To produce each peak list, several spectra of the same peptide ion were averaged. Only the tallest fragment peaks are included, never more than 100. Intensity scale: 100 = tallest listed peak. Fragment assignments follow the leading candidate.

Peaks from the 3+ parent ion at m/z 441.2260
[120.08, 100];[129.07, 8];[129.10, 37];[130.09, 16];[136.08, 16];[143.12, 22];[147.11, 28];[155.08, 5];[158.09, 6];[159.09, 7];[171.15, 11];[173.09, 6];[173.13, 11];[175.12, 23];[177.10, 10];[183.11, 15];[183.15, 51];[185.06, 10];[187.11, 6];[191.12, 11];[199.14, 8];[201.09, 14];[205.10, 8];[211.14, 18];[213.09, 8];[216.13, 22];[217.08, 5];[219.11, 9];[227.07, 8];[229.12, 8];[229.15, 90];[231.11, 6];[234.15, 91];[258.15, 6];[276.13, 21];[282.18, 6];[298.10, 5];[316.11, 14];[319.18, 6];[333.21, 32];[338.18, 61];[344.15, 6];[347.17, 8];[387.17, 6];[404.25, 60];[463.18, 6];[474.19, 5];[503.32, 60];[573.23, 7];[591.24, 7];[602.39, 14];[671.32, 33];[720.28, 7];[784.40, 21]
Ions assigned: 120.08 immonium F | 129.07 b2 | 129.10 y1-H2O | 130.09 y1-NH3 | 147.11 y1 | 171.15 internal VV-CO | 173.09 internal AE-CO | 177.10 internal GF-CO | 187.11 internal VS | 191.12 internal FA-CO | 199.14 internal VV | 201.09 internal AE | 205.10 internal GF | 216.13 y2-H2O | 219.11 internal FA | 229.12 internal EV | 234.15 y2 | 258.15 internal AVS | 276.13 b3 | 298.10 internal AED-H2O | 316.11 internal AED | 319.18 a4 | 333.21 y3 | 344.15 internal DEV | 347.17 b4 | 404.25 y4 | 463.18 internal FAED | 503.32 y5 | 573.23 b6-H2O | 591.24 b6 | 602.39 y6 | 720.28 b7
Plausible peptides: {"AGFAEDEVVAVSK": "99%"}
Modified residues: none
Calculated monoisotopic mass: 1320.6561 Da
Intensity explained: 60%
Bonds covered: 10 of 12
Residues whose order the peaks leave open: A1-G2, E5-D6

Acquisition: The sample comes from Escherichia coli. Acquired with HCD fragmentation.